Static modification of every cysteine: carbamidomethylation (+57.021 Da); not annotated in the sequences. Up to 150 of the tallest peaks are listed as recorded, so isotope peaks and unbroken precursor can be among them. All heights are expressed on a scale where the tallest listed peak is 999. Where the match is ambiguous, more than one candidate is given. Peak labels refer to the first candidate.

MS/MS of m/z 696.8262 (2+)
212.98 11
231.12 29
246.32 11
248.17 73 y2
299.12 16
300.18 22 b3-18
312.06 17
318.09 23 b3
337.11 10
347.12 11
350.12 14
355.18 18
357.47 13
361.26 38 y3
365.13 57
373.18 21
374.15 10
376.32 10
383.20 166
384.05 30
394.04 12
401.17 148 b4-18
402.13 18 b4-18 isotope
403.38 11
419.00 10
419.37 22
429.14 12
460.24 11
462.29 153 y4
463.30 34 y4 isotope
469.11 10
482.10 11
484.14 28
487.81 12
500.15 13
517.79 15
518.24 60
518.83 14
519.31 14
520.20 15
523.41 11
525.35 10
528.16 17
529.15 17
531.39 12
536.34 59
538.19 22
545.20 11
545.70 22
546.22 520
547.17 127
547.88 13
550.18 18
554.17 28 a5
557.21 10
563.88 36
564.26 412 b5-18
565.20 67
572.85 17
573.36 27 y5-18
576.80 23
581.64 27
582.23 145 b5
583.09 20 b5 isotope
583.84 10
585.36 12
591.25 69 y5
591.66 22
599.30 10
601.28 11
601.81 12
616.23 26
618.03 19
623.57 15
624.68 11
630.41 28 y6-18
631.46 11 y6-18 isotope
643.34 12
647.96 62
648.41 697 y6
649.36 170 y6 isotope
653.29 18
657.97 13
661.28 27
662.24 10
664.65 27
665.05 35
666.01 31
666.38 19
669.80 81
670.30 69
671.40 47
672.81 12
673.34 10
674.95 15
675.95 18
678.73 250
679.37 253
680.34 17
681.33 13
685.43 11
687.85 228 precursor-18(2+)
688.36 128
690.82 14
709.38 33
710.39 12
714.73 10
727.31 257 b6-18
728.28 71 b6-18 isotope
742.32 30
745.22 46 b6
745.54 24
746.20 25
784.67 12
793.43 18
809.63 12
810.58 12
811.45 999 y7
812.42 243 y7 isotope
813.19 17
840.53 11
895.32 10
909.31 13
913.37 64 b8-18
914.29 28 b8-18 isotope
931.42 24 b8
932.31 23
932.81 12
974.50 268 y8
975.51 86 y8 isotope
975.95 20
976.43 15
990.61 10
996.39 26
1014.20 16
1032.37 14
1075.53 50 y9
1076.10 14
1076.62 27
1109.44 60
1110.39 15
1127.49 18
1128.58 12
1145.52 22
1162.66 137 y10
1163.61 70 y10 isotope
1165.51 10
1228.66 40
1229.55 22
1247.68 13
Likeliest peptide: ETSTYYGETLTK
How sure: confident, 99%
Not ruled out: none in contention
Formula: C61H93N13O24 | Monoisotopic mass: 1391.6456 Da | Mass error: -5.6 ppm | Bond coverage: 9 of 11 | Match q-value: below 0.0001 | Residues the ladder does not order: E1-T2, T11-K12

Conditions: The sample was sourced from Prymnesium parvum. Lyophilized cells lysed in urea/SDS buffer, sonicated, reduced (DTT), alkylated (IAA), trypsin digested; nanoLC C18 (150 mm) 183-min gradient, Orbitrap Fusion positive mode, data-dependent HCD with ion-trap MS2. Digestion enzyme: trypsin. Measured on Orbitrap Fusion (CID). MS2 resolution: low (0.5 m/z tolerance).